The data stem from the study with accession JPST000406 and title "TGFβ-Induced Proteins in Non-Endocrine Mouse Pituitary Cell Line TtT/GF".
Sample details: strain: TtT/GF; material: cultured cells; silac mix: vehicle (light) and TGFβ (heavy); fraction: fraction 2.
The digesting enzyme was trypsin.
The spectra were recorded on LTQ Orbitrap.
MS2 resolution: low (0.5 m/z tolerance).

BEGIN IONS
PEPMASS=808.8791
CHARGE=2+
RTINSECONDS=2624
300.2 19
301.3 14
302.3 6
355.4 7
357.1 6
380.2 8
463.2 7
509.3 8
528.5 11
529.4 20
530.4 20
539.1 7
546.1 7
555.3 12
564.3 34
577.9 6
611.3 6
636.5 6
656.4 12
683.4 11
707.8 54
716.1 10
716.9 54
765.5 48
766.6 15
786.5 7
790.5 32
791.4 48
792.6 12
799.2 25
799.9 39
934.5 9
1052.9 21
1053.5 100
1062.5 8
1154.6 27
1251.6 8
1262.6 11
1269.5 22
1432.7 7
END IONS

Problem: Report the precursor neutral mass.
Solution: 1615.744 Da, calculated as (m/z − 1.00728) × 2.

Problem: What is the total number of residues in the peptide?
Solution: 14 residues long.

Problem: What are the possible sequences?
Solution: AIYDTPC(+57.02)IQAESDK(+6.02) 0.99

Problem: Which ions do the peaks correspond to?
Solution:
355.4	y3
555.3	y5
683.4	y6
1053.5	y9
1154.6	y10
577.9	y10 2+
1269.5	y11
1432.7	y12
716.9	y12 2+
463.2	b4
564.3	b5
934.5	b8
1062.5	b9
1262.6	b11
1251.6	y11-H2O
707.8	y12-H2O 2+
799.9	parent-H2O 2+

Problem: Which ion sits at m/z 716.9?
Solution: The ion y12 2+ gives the peak at m/z 716.9; it corresponds to the last 12 residues (YDTPCIQAESDK), charge 2+.

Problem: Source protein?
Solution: 26S proteasome non-ATPase regulatory subunit 12 (Psmd12, Q9D8W5), residues 249 to 262.

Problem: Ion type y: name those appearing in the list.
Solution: y3, y5, y6, y9, y10, y11 and y12.

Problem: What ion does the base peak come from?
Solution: The m/z 1053.5 peak is y9, meaning the last 9 residues (PCIQAESDK), charge 1+.